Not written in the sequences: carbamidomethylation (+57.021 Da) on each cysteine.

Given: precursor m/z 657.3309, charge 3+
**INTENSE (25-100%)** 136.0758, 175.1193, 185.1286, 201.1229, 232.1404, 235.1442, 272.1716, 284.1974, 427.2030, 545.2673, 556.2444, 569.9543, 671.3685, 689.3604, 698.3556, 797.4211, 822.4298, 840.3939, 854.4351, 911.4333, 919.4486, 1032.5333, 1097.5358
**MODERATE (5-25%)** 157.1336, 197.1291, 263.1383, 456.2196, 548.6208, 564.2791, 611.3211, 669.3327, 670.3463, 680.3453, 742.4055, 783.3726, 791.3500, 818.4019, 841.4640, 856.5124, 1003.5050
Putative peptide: YVPPAM[Oxidation]VVSVAGNLEHDR (99%)
Modifications: oxidation on M6 | Chemical formula: C86H136N24O27S | Error: -1.0 ppm | Share of listed intensity explained: 51% | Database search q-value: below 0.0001 | Source protein: Zinc protease (FRAAL5752, Q0RDT2) | Protein positions: 228-245 | Protein's organism: Frankia alni | Order not shown by the fragments: Y1-V2, P3-V8, S9-V10, H16-D17
Marked peaks:
  136.0758 imm. Y
  175.1193 y1
  197.1291 int. VP
  235.1442 a2
  263.1383 b2
  427.2030 y3
  456.2196 y8^2
  556.2444 y4
  569.9543 y16^3
  611.3211 b6-64
  669.3327 y5
  783.3726 y6
  822.4298 y16-64^2
  840.3939 y7
  854.4351 y16^2
  911.4333 y8
  1097.5358 y10

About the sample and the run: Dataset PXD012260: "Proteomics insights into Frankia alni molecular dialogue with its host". Source organism: Frankia alni ACN14a. Sample conditions: strain: ACN14a. Cleavage enzyme: trypsin. What were the spectra measured on? Q Exactive.